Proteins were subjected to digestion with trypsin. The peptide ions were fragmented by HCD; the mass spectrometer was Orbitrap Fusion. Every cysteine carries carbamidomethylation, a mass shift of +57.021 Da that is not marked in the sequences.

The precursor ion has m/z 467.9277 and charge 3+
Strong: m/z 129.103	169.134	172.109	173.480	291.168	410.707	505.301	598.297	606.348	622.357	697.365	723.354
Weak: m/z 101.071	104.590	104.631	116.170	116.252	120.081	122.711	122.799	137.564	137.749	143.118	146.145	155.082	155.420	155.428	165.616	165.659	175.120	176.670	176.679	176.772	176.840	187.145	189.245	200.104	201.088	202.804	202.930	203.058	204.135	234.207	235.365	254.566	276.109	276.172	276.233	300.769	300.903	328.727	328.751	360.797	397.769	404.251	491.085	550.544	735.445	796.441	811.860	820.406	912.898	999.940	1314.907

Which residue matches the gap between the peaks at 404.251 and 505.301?
Delta = 101.050; match: threonine (T) (residue mass 101.048).

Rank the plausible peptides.
ATRPGDVVTTLSGK
Match probability: 0.99
Close rivals: none in contention

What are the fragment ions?
204.135 y2 +GK; 291.168 y3 +S; 404.251 y4 +L; 505.301 y5 +T; 606.348 y6 +T; 598.297 b6; 697.365 b7 +V; 796.441 b8 +V; 129.103 y1-H2O; 155.082 b2-H2O

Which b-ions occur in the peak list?
b6, b7 and b8.

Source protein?
Probable cytosol aminopeptidase (pepA, Q72F03), residues 332 to 345.

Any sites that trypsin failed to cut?
No missed cleavages.